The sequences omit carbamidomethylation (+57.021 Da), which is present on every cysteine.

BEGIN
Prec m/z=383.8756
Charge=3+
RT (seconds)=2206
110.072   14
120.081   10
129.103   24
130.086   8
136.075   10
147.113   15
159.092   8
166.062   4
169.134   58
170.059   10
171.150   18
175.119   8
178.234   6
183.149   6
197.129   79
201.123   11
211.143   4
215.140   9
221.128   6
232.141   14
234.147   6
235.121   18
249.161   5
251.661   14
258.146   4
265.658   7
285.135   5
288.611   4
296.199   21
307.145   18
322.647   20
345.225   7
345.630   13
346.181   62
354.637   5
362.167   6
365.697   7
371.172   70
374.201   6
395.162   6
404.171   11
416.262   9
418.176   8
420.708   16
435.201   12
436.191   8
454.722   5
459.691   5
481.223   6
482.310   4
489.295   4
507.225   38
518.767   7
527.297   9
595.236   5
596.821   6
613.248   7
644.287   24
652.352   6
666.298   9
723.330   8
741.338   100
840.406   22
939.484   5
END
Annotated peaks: 147.113 = y1 +K; 307.145 = y2 +C; 436.191 = y3 +E; 507.225 = y4 +A; 644.287 = y5 +H; 322.647 = y5++; 741.338 = y6 +P; 371.172 = y6++; 840.406 = y7 +V; 420.708 = y7++; 939.484 = y8 +V; 518.767 = y9++ +P; 346.181 = y9+++; 211.143 = b2 +LP; 129.103 = y1-H2O; 130.086 = y1-NH3; 418.176 = y3-H2O; 723.330 = y6-H2O; 362.167 = y6-H2O++; 183.149 = a2; 169.134 = internal-PV-CO; 197.129 = internal-PV; 235.121 = internal-PH; 296.199 = internal-PVV; 435.201 = internal-PHAE; 595.236 = internal-PHAEC; 110.072 = immonium H
Possible sequences:
* LPVVPHAECK (confident)
Precursor mass error: +3.3 ppm; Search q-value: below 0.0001; Neutral mass: 1148.605 Da; Order not shown by the fragments: none

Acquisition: Protein digestion was performed with trypsin. Peptides were fragmented with HCD and the spectra were recorded on Orbitrap Fusion Lumos.